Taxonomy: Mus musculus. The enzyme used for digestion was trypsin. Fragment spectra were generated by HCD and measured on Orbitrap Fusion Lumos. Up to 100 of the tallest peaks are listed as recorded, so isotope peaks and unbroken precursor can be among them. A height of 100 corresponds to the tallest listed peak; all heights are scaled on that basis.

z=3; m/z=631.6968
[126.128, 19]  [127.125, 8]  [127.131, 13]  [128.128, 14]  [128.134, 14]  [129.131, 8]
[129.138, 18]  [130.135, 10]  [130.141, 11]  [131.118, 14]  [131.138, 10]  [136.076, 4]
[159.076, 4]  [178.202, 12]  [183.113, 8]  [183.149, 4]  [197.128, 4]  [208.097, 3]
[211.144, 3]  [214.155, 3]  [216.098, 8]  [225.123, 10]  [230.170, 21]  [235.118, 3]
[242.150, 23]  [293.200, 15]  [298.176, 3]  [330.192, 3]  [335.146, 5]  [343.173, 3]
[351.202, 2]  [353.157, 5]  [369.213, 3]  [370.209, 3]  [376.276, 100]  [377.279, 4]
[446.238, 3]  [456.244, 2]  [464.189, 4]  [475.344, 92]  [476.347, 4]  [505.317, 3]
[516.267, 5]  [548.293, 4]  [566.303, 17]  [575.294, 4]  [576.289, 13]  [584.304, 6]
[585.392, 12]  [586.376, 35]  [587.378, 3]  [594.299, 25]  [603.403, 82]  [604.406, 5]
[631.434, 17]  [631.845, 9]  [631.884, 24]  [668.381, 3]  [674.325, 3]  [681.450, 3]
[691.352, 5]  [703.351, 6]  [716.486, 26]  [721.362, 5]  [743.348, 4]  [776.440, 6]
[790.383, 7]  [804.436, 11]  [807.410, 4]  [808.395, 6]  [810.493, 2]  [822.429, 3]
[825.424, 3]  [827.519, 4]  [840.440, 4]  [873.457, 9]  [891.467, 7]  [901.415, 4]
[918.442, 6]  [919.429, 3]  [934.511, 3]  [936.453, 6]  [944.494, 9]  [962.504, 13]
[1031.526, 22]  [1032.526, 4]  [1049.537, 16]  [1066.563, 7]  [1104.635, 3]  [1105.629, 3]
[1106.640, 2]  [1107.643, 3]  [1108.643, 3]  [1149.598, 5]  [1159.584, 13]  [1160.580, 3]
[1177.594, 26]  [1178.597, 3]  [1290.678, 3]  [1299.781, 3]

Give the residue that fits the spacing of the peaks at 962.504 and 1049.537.
With a residue mass of 87.032, serine (S) matches the gap of 87.033.

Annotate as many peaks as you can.
tag reporter at 126.128 | tag reporter at 127.125 | tag reporter at 127.131 | tag reporter at 128.128 | tag reporter at 128.134 | tag reporter at 129.131 | tag reporter at 129.138 | tag reporter at 130.135 | tag reporter at 130.141 | tag reporter at 131.138 | internal SA at 159.076 | internal PL-28 at 183.149 | internal PL at 211.144 | a2 at 214.155 | internal QS at 216.098 | b2-17 at 225.123 | intact tag at 230.170 | internal HP at 235.118 | b2 at 242.150 | internal PLS at 298.176 | internal QSH-18 at 335.146 | internal QSH at 353.157 | internal PLSA at 369.213 | b3 at 370.209 | y1 at 376.276 | y1 isotope at 377.279 | b8(2+) at 446.238 | internal PLSAS at 456.244 | y2 at 475.344 | y2 isotope at 476.347 | b10-18(2+) at 516.267 | a5 at 566.303 | b5-18 at 576.289 | internal PLSASQ at 584.304 | y3-18 at 585.392 | y3-17 at 586.376 | y3-17 isotope at 587.378 | b5 at 594.299 | y3 at 603.403 | y3 isotope at 604.406 | b6-17 at 674.325 | b6 at 691.352 | y4 at 716.486 | a7 at 776.440 | b7 at 804.436 | y5-17 at 827.519 | b8-18 at 873.457 | b8 at 891.467 | a9 at 934.511 | b9-18 at 944.494 | b9 at 962.504 | b10-18 at 1031.526 | b10-18 isotope at 1032.526 | b10 at 1049.537 | a11 at 1149.598 | b11-18 at 1159.584 | b11-18 isotope at 1160.580 | b11 at 1177.594 | b11 isotope at 1178.597 | b12 at 1290.678 | y10 at 1299.781

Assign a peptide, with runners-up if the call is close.
LQQSHPLSASQIQVK(tmt)
Posterior probability: 99%

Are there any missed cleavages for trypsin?
No.